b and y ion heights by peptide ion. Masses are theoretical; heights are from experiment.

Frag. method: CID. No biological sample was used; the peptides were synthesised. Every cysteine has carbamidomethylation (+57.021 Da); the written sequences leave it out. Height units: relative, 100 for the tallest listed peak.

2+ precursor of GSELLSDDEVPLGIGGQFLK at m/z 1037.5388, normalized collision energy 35
[387.187,1] = b4, [407.265,1] = y3, [500.271,3] = b5,
[587.304,1] = b6, [592.345,2] = y5, [649.367,26] = y6,
[702.330,2] = b7, [762.451,4] = y7, [817.357,2] = b8,
[819.472,15] = y8, [844.449,2] = y16²⁺, [900.991,1] = y17²⁺,
[932.556,6] = y9, [946.400,7] = b9, [1009.028,9] = y19²⁺,
[1029.609,100] = y10, [1045.468,3] = b10, [1128.678,10] = y11,
[1255.605,5] = b12, [1257.720,5] = y12, [1312.627,2] = b13,
[1372.747,4] = y13, [1425.711,14] = b14, [1482.732,1] = b15,
[1487.774,3] = y14, [1574.806,9] = y15, [1667.812,1] = b17,
[1927.965,2] = b19

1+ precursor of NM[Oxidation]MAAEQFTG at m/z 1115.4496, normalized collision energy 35
[393.126,7] = b3, [452.214,2] = y4, [464.163,7] = b4,
[535.200,10] = b5, [581.257,5] = y5, [652.294,6] = y6,
[664.243,26] = b6, [723.331,12] = y7, [792.302,44] = b7,
[854.371,15] = y8, [939.370,100] = b8, [1001.407,3] = y9,
[1040.418,84] = b9

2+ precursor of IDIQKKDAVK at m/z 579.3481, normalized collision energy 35
[229.118,3] = b2, [246.181,2] = y2, [317.218,8] = y3,
[342.202,2] = b3, [363.729,1] = b6²⁺, [408.751,3] = y7²⁺,
[432.245,7] = y4, [456.761,8] = b8²⁺, [465.293,100] = y8²⁺,
[470.261,5] = b4, [506.295,10] = b9²⁺, [522.806,19] = y9²⁺,
[560.340,18] = y5, [598.356,3] = b5, [688.435,15] = y6,
[726.451,5] = b6, [816.494,7] = y7, [841.478,10] = b7,
[912.515,4] = b8, [929.578,4] = y8, [1011.583,25] = b9

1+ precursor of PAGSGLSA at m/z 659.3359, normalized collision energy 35
[226.119,5] = b3, [313.151,16] = b4, [370.172,8] = b5,
[434.225,4] = y5, [483.256,100] = b6, [491.246,20] = y6,
[562.283,7] = y7, [570.288,45] = b7

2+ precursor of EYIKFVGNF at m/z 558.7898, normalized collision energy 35
[166.086,20] = y1, [280.129,12] = y2, [293.113,14] = b2,
[337.151,100] = y3, [406.197,10] = b3, [412.737,6] = y7²⁺,
[419.229,8] = b7²⁺, [436.219,20] = y4, [476.250,49] = b8²⁺,
[494.269,2] = y8²⁺, [534.292,4] = b4, [583.287,35] = y5,
[681.361,2] = b5, [711.382,82] = y6, [780.429,24] = b6,
[824.466,27] = y7, [837.451,6] = b7, [951.493,14] = b8

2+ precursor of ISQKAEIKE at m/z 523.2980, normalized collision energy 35
[148.060,3] = y1, [201.123,12] = b2, [276.155,26] = y2,
[329.182,6] = b3, [385.724,16] = b7²⁺, [389.239,57] = y3,
[423.240,15] = y7²⁺, [449.771,68] = b8²⁺, [457.277,16] = b4,
[466.756,77] = y8²⁺, [528.314,3] = b5, [589.319,29] = y5,
[657.357,74] = b6, [717.414,21] = y6, [770.441,100] = b7,
[845.473,15] = y7, [898.536,18] = b8, [932.505,11] = y8

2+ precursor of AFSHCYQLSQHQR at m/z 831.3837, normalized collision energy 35
[303.178,16] = y2, [383.652,1] = b6²⁺, [384.709,3] = y6²⁺,
[440.236,35] = y3, [443.204,13] = b4, [504.224,2] = b8²⁺,
[547.740,4] = b9²⁺, [568.295,43] = y4, [603.234,25] = b5,
[610.285,17] = y9²⁺, [611.769,1] = b10²⁺, [655.327,93] = y5,
[678.815,100] = y10²⁺, [680.299,4] = b11²⁺, [722.331,88] = y11²⁺,
[744.328,6] = b12²⁺, [766.298,36] = b6, [768.411,68] = y6,
[795.865,17] = y12²⁺, [894.356,34] = b7, [896.470,58] = y7,
[1007.440,57] = b8, [1059.533,96] = y8, [1094.472,14] = b9,
[1219.564,96] = y9, [1222.531,21] = b10, [1356.623,10] = y10,
[1359.590,24] = b11, [1443.655,7] = y11, [1487.648,25] = b12